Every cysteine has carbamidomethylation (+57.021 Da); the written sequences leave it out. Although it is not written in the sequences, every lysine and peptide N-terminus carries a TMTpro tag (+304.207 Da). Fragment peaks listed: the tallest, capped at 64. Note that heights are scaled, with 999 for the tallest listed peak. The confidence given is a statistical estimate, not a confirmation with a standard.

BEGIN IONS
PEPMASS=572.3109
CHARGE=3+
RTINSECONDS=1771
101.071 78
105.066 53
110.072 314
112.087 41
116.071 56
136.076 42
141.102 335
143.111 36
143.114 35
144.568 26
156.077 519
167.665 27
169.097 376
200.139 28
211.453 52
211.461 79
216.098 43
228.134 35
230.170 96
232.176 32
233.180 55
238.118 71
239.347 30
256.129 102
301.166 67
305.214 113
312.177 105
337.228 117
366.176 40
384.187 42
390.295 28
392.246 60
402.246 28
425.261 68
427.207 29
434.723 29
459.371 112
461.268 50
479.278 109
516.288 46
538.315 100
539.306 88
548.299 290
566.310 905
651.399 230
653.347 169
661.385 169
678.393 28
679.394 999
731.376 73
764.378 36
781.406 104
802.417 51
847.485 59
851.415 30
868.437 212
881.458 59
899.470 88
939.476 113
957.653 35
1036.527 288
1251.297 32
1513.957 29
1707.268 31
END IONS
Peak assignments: 679.39 b4; 566.31 b3; 156.08 y1; 169.10 internal-PA; 141.10 internal-PA-CO; 110.07 H immonium; 548.30 b3-H2O; 1036.53 y9; 651.40 a4; 868.44 y7; 661.39 b4-H2O; 653.35 y5; 939.48 y8; 305.21 whole tag; 479.28 b2; 312.18 y2; 781.41 y6; 256.13 internal-PAS; 538.32 a3; 539.31 y4; 101.07 Q immonium; 238.12 internal-PAS-H2O; 425.26 y3; 392.25 b1; 847.49 b6; 461.27 b2-H2O; 216.10 internal-SQ; 384.19 internal-PASQ; 112.09 R-NH3 immonium; 764.38 y6-NH3; 228.13 internal-NL; 851.42 y7-NH3; 434.72 y7++; 200.14 internal-NL-CO
Best hit: SSSLPASQNNLRH (very strong, 99%)
Mods: only the fixed ones; Chemical formula: C65[13C]7H120N22[15N]2O24; Calculated monoisotopic mass: 1713.9083 Da; Mass error: +1.5 ppm; Bonds covered: 12 of 12; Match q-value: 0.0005; Species: Homo sapiens; Precursor neutral mass: 1713.911 Da; Order taken from the database: none

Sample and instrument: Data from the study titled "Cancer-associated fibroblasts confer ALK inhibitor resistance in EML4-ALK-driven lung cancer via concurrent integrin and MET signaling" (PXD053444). The material is from Homo sapiens. Sample details: run type: fraction series; extract: whole proteome (no phospho-enrichment); tmt channels: vehicle (DMSO) or ALK inhibitor (AL1), monoculture or coculture with fibroblasts, 4 replicates each; fraction: 11. enzyme=trypsin. The mass spectrometer used was Q Exactive, with HCD as the fragmentation method.